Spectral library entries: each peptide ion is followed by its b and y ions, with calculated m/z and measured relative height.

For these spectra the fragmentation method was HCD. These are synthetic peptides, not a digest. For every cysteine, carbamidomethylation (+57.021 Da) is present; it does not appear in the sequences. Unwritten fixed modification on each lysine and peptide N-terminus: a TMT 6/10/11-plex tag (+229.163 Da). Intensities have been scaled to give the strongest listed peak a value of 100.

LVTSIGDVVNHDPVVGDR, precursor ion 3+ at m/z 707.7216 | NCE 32
175.119 23 <y1>
343.254 16 <b1>
347.167 9 <y3>
442.323 7 <b2>
446.236 4 <y4>
447.725 14 <y8^2>
504.746 13 <y9^2>
543.370 7 <b3>
554.281 7 <y10^2>
603.815 13 <y11^2>
630.402 16 <b4>
642.357 100 <y6>
682.890 8 <b11^2>
689.839 2 <y13^2>
740.404 47 <b12^2>
743.486 7 <b5>
757.384 22 <y7>
800.508 5 <b6>
838.464 6 <b14^2>
887.999 7 <b15^2>
894.443 17 <y8>
915.535 52 <b7>
974.023 9 <b17^2>
1008.486 21 <y9>
1014.603 24 <b8>
1107.554 9 <y10>
1113.672 12 <b9>
1227.715 12 <b10>

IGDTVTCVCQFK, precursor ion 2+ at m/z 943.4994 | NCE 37
343.254 39 <b1>
376.276 100 <y1>
515.303 86 <b3>
523.344 37 <y2>
616.350 35 <b4>
651.403 17 <y3>
715.419 30 <b5>
811.433 36 <y4>
816.466 23 <b6>
910.502 16 <y5>
976.497 19 <b7>
1070.532 14 <y6>
1075.566 16 <b8>
1171.580 22 <y7>
1235.596 10 <b9>
1270.649 8 <y8>
1363.655 10 <b10>
1371.696 13 <y9>
1510.723 6 <b11>
1543.745 12 <y11>

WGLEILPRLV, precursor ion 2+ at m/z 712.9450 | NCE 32
231.170 10 <y2>
416.250 53 <b1>
473.271 19 <b2>
484.324 38 <y4>
586.355 24 <b3>
597.408 17 <y5>
597.863 100 <b8^2>
654.406 30 <b9^2>
710.492 59 <y6>
715.398 75 <b4>
828.482 56 <b5>
839.535 18 <y7>
941.566 81 <b6>
952.619 9 <y8>
1009.640 55 <y9>